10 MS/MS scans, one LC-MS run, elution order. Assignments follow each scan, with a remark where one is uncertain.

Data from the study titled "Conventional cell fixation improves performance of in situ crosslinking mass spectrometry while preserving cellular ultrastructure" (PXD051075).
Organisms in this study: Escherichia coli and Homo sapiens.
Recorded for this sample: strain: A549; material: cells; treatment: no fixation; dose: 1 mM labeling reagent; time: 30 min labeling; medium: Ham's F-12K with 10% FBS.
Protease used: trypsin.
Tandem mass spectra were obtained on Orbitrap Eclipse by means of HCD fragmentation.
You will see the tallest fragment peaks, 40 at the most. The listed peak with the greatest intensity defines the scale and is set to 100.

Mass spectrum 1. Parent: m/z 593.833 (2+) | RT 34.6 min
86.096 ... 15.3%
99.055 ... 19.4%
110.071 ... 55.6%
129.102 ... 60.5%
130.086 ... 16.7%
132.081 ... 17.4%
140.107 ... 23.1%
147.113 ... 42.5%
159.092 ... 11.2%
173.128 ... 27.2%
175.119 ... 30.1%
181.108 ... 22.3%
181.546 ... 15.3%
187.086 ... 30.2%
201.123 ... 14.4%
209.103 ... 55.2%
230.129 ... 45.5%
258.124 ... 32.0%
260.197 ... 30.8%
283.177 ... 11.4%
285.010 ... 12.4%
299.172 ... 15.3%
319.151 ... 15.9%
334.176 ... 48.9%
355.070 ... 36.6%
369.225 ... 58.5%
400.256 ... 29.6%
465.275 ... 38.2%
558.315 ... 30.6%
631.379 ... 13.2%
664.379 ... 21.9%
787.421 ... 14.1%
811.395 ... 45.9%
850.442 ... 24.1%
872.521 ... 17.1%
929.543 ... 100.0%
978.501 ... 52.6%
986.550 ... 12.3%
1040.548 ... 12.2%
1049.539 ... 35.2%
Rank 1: AWGGK(+56.03)KENLK
Confidence: good, 85%
Alternatives: another sequence or form, speculative, 15%
Fragment ions: 86.096 -> immonium L/I, 129.102 -> y1-18, 130.086 -> y1-17, 147.113 -> y1, 159.092 -> immonium W, 230.129 -> a2, 258.124 -> b2, 260.197 -> y2, 299.172 -> GGK(+56.03) internal, 465.275 -> y8^2, 558.315 -> y9^2, 631.379 -> y5, 872.521 -> y7, 929.543 -> y8, 1040.548 -> b9

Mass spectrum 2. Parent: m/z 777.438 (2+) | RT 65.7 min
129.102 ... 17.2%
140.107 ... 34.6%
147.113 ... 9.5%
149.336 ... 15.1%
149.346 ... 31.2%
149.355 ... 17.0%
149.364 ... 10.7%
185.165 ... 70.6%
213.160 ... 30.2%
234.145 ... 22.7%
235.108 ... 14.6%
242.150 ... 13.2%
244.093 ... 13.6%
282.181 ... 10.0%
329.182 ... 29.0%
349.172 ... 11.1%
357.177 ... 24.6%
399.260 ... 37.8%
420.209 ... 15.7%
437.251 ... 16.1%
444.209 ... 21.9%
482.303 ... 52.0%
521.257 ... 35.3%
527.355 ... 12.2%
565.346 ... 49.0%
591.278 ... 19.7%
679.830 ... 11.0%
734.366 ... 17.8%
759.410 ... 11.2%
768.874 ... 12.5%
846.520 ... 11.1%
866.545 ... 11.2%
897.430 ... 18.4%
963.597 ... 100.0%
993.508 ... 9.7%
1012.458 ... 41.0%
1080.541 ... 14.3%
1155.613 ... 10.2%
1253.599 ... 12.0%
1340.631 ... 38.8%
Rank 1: FSLQDPPNKKPK(+56.03)V
Confidence: speculative, 35%
Alternatives: another sequence or form, fair, 65%
Fragment ions: 235.108 -> b2, 329.182 -> SLQ internal, 357.177 -> LQD internal, 399.260 -> y3, 437.251 -> PPNK internal, 444.209 -> SLQD internal, 482.303 -> y8^2, 527.355 -> y4, 565.346 -> PPNKK internal, 591.278 -> b5, 866.545 -> y7, 963.597 -> y8, 1155.613 -> b10

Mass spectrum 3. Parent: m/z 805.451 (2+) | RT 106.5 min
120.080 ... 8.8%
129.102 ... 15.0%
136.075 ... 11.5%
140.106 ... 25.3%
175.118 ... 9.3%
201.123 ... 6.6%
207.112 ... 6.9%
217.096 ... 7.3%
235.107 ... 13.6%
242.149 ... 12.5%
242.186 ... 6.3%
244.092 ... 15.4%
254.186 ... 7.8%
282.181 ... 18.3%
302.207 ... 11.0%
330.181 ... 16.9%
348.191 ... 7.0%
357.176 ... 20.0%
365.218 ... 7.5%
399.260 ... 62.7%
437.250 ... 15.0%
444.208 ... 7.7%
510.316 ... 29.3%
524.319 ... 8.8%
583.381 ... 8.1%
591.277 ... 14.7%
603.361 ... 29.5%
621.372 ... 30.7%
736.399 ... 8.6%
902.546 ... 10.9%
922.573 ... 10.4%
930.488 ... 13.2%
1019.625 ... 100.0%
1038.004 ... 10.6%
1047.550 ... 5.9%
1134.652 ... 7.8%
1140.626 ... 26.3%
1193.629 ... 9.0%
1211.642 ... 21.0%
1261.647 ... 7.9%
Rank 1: FSLQDPPNKK(+56.03)PK(+56.03)V
Confidence: good, 90%
Alternatives: none
Fragment ions: 120.080 -> immonium F, 201.123 -> SL internal, 207.112 -> a2, 217.096 -> b2-18, 235.107 -> b2, 242.149 -> LQ internal, 244.092 -> QD internal, 254.186 -> K(+56.03)P-28 internal, 282.181 -> K(+56.03)P internal, 302.207 -> y2, 330.181 -> b3-18, 348.191 -> b3, 357.176 -> LQD internal, 399.260 -> y3, 437.250 -> PPNK internal, 444.208 -> SLQD internal, 510.316 -> y8^2, 524.319 -> PNKK(+56.03) internal, 583.381 -> y4, 591.277 -> b5, 621.372 -> PPNKK(+56.03) internal, 922.573 -> y7, 1019.625 -> y8, 1134.652 -> y9, 1193.629 -> b10-18, 1211.642 -> b10

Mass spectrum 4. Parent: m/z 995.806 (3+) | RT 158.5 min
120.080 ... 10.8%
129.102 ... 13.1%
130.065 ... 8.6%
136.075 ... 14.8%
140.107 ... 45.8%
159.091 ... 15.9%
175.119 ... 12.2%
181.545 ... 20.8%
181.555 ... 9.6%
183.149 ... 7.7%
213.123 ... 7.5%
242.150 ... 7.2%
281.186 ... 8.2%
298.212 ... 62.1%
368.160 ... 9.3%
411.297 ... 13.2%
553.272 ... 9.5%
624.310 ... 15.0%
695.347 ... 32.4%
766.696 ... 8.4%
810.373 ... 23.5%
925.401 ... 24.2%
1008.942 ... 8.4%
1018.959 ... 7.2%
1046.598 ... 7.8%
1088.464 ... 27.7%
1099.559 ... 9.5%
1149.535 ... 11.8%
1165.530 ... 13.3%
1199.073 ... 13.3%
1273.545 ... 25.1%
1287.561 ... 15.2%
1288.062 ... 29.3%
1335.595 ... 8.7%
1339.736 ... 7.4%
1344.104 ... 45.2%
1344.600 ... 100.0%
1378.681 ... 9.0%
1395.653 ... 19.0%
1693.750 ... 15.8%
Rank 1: LK(+58.01)LEDFFARNSYVAGQYDDAASYQR
Confidence: speculative, 30%
Alternatives: another sequence or form, fair, 70%
Fragment ions: 120.080 -> immonium F, 136.075 -> immonium Y, 175.119 -> y1, 553.272 -> y4, 624.310 -> y5, 695.347 -> y6, 810.373 -> y7, 925.401 -> y8, 1088.464 -> y9, 1273.545 -> y11, 1693.750 -> y15

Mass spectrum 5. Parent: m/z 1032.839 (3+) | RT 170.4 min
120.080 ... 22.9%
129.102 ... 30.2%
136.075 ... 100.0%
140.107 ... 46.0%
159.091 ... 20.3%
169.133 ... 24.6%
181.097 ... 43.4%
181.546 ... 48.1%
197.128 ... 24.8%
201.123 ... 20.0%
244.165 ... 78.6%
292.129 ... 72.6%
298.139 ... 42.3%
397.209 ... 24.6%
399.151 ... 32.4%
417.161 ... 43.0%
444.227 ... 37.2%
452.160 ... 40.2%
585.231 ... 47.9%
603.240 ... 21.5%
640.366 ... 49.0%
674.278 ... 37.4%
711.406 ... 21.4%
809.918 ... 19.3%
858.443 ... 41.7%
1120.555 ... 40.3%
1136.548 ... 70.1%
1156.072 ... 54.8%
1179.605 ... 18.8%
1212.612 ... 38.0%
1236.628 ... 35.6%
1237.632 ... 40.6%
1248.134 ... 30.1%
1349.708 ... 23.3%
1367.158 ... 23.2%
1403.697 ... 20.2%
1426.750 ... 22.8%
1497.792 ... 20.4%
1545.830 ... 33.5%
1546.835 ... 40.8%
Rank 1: YQC(+57.02)VK(+58.01)LNDGHFMPVLGFGTYAPAEVPK
Confidence: speculative, 30%
Alternatives: another sequence or form, fair, 70%
Fragment ions: 120.080 -> immonium F, 129.102 -> y1-18, 136.075 -> immonium Y, 244.165 -> y2, 292.129 -> b2, 298.139 -> PAE internal, 397.209 -> PAEV internal, 452.160 -> b3, 640.366 -> y6, 711.406 -> y7, 1179.605 -> y11, 1236.628 -> y12, 1237.632 -> y12 isotope, 1349.708 -> y13, 1545.830 -> y15, 1546.835 -> y15 isotope

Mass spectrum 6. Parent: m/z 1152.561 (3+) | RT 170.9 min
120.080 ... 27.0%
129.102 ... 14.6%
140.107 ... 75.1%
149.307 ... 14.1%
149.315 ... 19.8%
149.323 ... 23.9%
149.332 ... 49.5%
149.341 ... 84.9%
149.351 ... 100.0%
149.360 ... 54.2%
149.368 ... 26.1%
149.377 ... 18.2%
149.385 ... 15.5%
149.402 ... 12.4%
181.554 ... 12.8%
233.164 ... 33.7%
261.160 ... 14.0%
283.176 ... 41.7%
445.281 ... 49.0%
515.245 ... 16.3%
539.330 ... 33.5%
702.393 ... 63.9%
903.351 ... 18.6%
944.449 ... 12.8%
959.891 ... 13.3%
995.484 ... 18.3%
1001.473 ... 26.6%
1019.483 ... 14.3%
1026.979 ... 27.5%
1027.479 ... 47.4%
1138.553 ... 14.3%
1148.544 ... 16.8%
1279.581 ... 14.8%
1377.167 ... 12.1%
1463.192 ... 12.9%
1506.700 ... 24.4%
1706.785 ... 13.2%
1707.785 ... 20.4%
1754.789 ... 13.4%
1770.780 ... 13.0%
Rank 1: FLK(+56.03)SGDAAIVDMVPGKPM(+15.99)C(+57.02)VESFSDYPPLGR
Confidence: speculative, 35%
Alternatives: another sequence or form, fair, 65%
Fragment ions: 120.080 -> immonium F, 233.164 -> a2, 261.160 -> b2, 283.176 -> PGK internal, 445.281 -> b3, 539.330 -> y5, 702.393 -> y6, 1026.979 -> y18^2, 1027.479 -> y18^2 isotope, 1138.553 -> y10, 1706.785 -> y15-64, 1707.785 -> y15-64 isotope, 1770.780 -> y15

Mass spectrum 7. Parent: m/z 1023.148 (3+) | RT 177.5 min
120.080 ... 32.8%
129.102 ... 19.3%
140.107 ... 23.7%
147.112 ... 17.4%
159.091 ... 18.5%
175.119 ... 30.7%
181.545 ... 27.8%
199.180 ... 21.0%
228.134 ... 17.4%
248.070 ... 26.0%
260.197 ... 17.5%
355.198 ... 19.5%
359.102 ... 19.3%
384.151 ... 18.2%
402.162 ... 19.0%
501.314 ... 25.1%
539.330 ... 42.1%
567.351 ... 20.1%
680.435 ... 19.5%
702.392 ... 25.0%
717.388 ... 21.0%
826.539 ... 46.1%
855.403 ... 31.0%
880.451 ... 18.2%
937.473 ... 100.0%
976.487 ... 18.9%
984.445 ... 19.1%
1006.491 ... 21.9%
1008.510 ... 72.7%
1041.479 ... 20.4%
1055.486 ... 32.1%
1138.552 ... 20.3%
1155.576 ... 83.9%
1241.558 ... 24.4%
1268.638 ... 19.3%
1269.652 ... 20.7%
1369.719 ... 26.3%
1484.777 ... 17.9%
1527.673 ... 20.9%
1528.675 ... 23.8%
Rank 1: SGDAAIVDM(+15.99)VPGK(+56.03)PMC(+57.02)VESFSDYPPLGR
Confidence: speculative, 20%
Alternatives: SGDAAIVDMVPGK(+56.03)PM(+15.99)C(+57.02)VESFSDYPPLGR, speculative, 20%; another sequence or form, tentative, 60%
Localization is not certain.
Fragment ions (first sequence): 120.080 -> immonium F, 175.119 -> y1, 384.151 -> b5-18, 402.162 -> b5, 539.330 -> y5, 702.392 -> y6, 1138.552 -> y10

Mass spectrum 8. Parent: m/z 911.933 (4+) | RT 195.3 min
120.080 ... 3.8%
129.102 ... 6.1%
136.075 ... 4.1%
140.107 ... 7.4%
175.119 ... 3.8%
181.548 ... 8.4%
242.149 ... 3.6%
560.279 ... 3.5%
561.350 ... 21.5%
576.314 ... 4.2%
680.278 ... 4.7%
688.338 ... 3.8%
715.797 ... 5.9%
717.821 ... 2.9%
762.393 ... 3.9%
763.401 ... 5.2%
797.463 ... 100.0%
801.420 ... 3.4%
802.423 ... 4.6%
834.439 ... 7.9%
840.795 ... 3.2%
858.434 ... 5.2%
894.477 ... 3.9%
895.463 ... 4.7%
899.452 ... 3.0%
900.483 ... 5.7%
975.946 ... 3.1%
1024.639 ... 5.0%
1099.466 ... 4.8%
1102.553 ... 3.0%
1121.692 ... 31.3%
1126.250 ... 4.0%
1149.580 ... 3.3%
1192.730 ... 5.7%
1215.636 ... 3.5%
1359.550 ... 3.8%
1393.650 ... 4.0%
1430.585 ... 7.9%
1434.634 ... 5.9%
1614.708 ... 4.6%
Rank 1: no reliable match

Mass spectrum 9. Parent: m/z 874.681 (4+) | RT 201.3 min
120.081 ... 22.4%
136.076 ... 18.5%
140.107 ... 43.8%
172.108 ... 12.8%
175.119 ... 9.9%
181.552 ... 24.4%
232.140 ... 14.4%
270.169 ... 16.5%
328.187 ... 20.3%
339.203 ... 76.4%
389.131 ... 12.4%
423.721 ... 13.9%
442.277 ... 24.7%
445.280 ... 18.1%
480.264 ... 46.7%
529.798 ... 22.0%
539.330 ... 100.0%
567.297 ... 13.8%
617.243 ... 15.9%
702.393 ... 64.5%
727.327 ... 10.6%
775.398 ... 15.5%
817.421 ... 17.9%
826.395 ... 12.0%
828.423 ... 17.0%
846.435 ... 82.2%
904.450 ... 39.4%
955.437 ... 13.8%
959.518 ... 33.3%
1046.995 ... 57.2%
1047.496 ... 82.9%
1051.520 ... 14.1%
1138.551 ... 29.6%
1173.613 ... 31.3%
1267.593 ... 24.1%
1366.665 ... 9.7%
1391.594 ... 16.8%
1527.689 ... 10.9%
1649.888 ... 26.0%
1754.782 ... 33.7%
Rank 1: FLK(+56.03)SGDAAIVDMVPGK(+56.03)PMC(+57.02)VESFSDYPPLGR
Confidence: fair, 80%
Alternatives: another sequence or form, speculative, 20%
Fragment ions: 120.081 -> immonium F, 136.076 -> immonium Y, 175.119 -> y1, 232.140 -> y2, 270.169 -> y5^2, 328.187 -> IVD internal, 339.203 -> PGK(+56.03) internal, 389.131 -> PMC(+57.02) internal, 423.721 -> b8^2, 442.277 -> y4, 445.280 -> b3, 480.264 -> b9^2, 529.798 -> b10^2, 539.330 -> y5, 567.297 -> PGK(+56.03)PM internal, 617.243 -> PMC(+57.02)VE internal, 702.393 -> y6, 727.327 -> PGK(+56.03)PMC(+57.02) internal, 775.398 -> b7, 817.421 -> y7, 828.423 -> b8-18, 846.435 -> b8, 904.450 -> y8, 959.518 -> b9, 1046.995 -> y18^2, 1047.496 -> y18^2 isotope, 1051.520 -> y9, 1138.551 -> y10, 1173.613 -> b11, 1267.593 -> y11, 1366.665 -> y12, 1754.782 -> y15

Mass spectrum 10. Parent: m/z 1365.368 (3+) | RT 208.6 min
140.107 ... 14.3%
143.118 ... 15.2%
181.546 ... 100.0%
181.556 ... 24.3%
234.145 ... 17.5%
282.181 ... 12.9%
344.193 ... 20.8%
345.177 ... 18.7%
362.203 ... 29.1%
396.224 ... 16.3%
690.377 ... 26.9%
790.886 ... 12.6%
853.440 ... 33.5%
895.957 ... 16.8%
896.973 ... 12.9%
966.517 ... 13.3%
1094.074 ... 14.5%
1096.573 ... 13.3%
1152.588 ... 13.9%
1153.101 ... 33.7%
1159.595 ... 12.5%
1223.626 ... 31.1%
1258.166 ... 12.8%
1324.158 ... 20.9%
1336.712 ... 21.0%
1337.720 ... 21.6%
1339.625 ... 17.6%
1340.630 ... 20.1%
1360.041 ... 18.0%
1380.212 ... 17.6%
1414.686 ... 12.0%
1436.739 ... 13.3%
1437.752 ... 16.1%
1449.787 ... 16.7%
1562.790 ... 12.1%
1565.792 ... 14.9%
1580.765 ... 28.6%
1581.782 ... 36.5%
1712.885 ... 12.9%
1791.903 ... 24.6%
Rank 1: GITGVEDKESWHGK(+56.03)PLPK(+56.03)NMAEQIIQEIYSQIQSK
Confidence: speculative, 35%
Alternatives: another sequence or form, fair, 65%
Fragment ions: 143.118 -> a2, 234.145 -> y2, 282.181 -> K(+56.03)P internal, 344.193 -> y3-18, 345.177 -> y3-17, 362.203 -> y3, 396.224 -> PK(+56.03)N internal, 690.377 -> y6, 790.886 -> b14^2, 853.440 -> y7, 895.957 -> b16^2, 966.517 -> y8, 1152.588 -> y19^2, 1223.626 -> y10, 1336.712 -> y11, 1337.720 -> y11 isotope, 1339.625 -> b12, 1340.630 -> b12 isotope, 1437.752 -> y24-18^2, 1449.787 -> y12, 1580.765 -> b14, 1581.782 -> b14 isotope